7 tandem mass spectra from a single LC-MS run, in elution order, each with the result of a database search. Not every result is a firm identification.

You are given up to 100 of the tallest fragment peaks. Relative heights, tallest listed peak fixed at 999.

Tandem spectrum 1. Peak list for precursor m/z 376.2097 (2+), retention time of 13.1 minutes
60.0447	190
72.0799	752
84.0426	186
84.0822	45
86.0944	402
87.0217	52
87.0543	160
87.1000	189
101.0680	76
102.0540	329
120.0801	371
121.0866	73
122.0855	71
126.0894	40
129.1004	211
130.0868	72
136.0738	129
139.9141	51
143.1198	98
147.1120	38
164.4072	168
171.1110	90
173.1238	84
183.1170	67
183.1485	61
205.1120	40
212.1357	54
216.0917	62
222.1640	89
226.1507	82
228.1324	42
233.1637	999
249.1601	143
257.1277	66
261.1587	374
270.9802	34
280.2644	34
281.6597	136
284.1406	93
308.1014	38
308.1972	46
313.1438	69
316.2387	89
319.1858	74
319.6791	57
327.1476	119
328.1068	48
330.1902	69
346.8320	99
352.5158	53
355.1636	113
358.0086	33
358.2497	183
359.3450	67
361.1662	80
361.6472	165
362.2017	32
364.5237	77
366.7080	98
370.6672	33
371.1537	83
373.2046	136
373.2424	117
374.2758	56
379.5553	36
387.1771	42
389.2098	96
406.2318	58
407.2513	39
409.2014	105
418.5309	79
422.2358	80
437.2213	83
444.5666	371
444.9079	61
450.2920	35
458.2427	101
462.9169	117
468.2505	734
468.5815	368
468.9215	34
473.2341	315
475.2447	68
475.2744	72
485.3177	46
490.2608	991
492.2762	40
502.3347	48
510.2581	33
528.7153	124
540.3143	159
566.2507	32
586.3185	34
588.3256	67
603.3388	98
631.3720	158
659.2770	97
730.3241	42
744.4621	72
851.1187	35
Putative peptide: FLTANGK with an M+1 precursor (80%)
Matched peaks:
  147.1120 y1
  389.2098 y4
  490.2608 y5
  603.3388 y6
  261.1587 b2
  362.2017 b3
  129.1004 y1-H2O
  130.0868 y1-NH3
  473.2341 y5-NH3
  586.3185 y6-NH3
  233.1637 a2
  366.7080 prec-H2O^2+
  86.0944 imm(L/I)
  87.0543 imm(N)
  120.0801 imm(F)

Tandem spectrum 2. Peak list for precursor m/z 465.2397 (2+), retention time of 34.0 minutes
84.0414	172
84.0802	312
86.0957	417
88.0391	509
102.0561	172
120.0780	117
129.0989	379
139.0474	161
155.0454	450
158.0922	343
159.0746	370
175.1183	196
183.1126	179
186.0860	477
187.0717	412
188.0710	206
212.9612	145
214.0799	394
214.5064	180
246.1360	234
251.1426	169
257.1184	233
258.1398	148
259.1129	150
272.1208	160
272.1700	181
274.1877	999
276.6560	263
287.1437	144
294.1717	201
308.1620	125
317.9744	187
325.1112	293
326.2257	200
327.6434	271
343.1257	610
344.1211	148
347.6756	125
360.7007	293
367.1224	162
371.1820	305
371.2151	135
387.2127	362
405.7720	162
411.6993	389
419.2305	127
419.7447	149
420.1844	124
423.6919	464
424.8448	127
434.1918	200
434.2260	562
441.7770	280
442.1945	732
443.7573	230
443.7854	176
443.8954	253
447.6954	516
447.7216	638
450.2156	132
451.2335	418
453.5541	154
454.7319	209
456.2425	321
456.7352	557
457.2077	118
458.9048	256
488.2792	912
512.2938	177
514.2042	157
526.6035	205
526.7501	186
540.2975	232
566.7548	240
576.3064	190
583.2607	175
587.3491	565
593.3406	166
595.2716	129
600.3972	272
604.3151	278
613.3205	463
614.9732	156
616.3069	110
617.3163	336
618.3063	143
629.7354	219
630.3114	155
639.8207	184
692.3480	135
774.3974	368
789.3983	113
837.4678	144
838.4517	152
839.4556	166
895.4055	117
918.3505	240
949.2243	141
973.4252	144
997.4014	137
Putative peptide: (+27.99)-GAGEVVDVR (90%)
Matched peaks:
  175.1183 y1
  274.1877 y2
  488.2792 y4
  587.3491 y5
  387.2127 y7^2+
  214.0799 b3
  343.1257 b4
  442.1945 b5
  158.0922 y1-NH3
  139.0474 b2-H2O
  325.1112 b4-H2O
  186.0860 a3
  88.0391 imm(D)
  102.0561 imm(E)

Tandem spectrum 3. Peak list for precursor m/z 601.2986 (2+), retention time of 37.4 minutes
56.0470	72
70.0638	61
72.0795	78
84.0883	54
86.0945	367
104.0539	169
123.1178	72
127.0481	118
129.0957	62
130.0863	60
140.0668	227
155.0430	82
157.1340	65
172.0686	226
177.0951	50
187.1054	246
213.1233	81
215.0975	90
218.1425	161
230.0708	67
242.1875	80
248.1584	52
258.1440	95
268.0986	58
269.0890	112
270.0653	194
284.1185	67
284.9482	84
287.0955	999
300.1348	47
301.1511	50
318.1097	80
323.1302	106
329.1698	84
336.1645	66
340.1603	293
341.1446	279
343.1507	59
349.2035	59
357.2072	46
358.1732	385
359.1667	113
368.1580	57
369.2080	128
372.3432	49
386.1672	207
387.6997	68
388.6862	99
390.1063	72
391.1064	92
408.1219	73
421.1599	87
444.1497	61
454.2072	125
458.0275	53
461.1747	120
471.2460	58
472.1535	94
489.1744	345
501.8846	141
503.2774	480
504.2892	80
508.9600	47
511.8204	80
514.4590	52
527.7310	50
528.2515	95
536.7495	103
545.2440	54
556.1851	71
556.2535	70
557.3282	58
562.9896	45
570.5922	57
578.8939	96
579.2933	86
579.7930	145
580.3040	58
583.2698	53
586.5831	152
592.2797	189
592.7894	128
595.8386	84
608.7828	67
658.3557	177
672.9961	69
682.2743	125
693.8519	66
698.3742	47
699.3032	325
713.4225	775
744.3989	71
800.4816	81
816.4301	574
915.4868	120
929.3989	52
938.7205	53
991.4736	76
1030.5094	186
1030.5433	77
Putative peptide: GNDVCPIPGTTK (99%)
Matched peaks:
  248.1584 y2
  349.2035 y3
  503.2774 y5
  713.4225 y7
  357.2072 y7^2+
  816.4301 y8
  915.4868 y9
  1030.5094 y10
  172.0686 b2
  287.0955 b3
  386.1672 b4
  489.1744 b5
  699.3032 b7
  130.0863 y1-NH3
  155.0430 b2-NH3
  269.0890 b3-H2O
  270.0653 b3-NH3
  368.1580 b4-H2O
  472.1535 b5-NH3
  682.2743 b7-NH3
  461.1747 a5
  592.2797 prec-H2O^2+
  592.7894 prec-NH3^2+
  300.1348 int(VCP)
  318.1097 int(DVC)
  369.2080 int(IPGT)
  70.0638 imm(P)
  72.0795 imm(V)
  86.0945 imm(L/I)

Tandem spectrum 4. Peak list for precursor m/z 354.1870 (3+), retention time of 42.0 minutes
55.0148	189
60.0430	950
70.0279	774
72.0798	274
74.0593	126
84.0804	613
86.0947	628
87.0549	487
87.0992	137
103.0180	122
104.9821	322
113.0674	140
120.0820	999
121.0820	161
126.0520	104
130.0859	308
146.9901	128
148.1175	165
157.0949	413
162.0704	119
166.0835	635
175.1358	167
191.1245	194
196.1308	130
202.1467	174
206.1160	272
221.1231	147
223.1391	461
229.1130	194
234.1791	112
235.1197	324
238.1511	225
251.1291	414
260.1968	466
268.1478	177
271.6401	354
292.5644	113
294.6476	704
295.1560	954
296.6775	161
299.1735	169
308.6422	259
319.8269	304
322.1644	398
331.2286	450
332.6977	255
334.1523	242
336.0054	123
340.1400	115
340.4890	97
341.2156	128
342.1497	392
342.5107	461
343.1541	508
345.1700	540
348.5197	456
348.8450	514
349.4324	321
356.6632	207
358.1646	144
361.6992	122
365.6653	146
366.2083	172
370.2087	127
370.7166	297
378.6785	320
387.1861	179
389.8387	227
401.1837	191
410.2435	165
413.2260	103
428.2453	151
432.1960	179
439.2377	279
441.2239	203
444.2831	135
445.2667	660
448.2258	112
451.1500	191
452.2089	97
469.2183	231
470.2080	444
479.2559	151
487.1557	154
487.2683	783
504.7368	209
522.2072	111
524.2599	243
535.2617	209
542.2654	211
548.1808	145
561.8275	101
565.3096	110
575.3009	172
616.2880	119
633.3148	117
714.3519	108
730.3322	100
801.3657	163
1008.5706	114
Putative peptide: SSFFFNLAK (25%)
Matched peaks:
  74.0593 y1^2+
  331.2286 y3
  223.1391 y4^2+
  296.6775 y5^2+
  370.2087 y6^2+
  487.2683 y8^2+
  616.2880 b5
  730.3322 b6
  130.0859 y1-NH3
  428.2453 y4-NH3
  361.6992 y6-NH3^2+
  84.0804 imm(K-NH3)
  86.0947 imm(L/I)
  87.0549 imm(N)
  120.0820 imm(F)
  87.0992 imm(L/I) isotope

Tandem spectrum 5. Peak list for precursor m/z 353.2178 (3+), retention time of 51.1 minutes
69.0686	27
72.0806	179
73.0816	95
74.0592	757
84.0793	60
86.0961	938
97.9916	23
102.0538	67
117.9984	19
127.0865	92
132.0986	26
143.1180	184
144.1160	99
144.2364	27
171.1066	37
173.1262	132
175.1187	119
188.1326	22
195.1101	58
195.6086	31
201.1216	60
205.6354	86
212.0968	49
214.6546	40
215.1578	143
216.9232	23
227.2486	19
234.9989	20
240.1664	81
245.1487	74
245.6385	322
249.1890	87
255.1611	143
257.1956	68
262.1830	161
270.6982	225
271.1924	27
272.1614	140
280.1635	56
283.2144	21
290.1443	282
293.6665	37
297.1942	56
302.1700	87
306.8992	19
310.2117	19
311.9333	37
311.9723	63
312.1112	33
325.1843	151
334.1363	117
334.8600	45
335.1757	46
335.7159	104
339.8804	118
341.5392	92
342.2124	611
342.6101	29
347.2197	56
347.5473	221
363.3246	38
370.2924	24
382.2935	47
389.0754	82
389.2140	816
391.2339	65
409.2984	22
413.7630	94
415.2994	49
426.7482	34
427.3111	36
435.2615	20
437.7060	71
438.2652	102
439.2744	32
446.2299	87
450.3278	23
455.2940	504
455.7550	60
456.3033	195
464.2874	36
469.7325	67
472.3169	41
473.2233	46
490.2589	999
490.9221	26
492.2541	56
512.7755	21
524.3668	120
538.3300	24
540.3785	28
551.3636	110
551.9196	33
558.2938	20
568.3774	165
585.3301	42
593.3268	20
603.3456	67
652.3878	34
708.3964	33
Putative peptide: GLK(+43.01)IITVDR (50%) / (+43.01)-GLKIITVDR (35%)
Matched peaks, assuming the first:
  175.1187 y1
  290.1443 y2
  389.2140 y3
  195.1101 y3^2+
  490.2589 y4
  245.6385 y4^2+
  603.3456 y5
  342.2124 b3
  455.2940 b4
  568.3774 b5
  585.3301 y5-H2O
  293.6665 y5-NH3^2+
  435.2615 y7-H2O^2+
  325.1843 b3-NH3
  438.2652 b4-NH3
  143.1180 a2
  347.5473 prec-NH3^3+
  173.1262 int(TV-CO)
  201.1216 int(TV)
  72.0806 imm(V)
  74.0592 imm(T)
  86.0961 imm(L/I)

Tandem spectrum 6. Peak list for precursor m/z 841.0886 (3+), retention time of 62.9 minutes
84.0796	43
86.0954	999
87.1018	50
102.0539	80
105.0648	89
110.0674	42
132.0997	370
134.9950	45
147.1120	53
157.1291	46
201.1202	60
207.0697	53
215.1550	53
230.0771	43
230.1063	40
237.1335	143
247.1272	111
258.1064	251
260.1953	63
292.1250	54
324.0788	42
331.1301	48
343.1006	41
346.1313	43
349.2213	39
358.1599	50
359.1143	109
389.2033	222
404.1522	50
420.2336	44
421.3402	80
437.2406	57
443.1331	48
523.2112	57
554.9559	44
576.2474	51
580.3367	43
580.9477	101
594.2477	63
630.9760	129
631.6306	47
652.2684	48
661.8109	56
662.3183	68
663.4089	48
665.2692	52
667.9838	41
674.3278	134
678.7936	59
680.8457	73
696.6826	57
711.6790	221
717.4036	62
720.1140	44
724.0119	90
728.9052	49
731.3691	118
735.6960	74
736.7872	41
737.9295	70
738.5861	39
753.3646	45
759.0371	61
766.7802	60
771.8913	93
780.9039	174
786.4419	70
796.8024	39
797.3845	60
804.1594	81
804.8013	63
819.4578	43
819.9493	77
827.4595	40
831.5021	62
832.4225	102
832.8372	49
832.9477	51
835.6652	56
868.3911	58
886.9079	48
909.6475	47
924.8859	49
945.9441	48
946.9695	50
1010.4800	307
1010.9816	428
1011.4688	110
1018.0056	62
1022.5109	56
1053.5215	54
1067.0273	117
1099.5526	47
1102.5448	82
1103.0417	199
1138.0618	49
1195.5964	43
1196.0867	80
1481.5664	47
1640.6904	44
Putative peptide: VHTVLISTQHDETVTNDEIAADL (90%)
Matched peaks:
  132.0997 y1
  247.1272 y2
  389.2033 y4
  237.1335 b2
  663.4089 b6
  680.8457 b12^2+
  731.3691 b13^2+
  780.9039 b14^2+
  1010.4800 b18^2+
  1067.0273 b19^2+
  1102.5448 b20^2+
  1138.0618 b21^2+
  110.0674 b2-H2O^2+
  771.8913 b14-H2O^2+
  258.1064 int(AAD)
  358.1599 int(DEI)
  86.0954 imm(L/I)
  102.0539 imm(E)
  1010.9816 b18^2+ isotope
  1103.0417 b20^2+ isotope

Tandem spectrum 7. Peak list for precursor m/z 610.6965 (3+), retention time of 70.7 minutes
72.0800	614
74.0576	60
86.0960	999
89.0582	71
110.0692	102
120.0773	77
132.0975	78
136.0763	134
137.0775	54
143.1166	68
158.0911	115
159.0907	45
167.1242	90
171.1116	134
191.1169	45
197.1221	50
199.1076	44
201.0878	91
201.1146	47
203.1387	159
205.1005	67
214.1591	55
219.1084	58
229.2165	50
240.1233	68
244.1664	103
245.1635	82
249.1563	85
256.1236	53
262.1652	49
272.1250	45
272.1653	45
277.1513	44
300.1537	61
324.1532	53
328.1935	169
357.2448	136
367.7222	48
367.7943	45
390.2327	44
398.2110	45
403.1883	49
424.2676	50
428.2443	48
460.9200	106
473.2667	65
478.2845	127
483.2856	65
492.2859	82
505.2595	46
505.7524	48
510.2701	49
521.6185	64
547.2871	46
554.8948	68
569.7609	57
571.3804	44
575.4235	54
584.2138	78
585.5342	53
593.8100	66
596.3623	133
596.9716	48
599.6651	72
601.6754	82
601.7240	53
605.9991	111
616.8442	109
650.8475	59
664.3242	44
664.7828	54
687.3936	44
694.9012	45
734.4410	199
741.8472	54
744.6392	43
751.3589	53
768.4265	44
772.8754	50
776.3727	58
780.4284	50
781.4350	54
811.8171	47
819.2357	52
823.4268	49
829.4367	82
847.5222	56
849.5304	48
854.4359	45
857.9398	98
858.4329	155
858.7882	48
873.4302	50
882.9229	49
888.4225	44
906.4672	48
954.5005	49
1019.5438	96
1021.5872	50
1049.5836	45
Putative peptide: no peptide assigned

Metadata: The sample originates from Morus alba. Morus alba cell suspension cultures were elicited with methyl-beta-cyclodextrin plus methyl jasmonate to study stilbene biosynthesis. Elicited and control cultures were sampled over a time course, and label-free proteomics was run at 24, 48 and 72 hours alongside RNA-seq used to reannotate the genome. Sample conditions: material: suspension culture cells; extract: total protein, phenol extraction, tryptic digest. Protease used: trypsin. Spectra were acquired by CID fragmentation; the instrument was 6550 iFunnel Q-TOF LC/MS.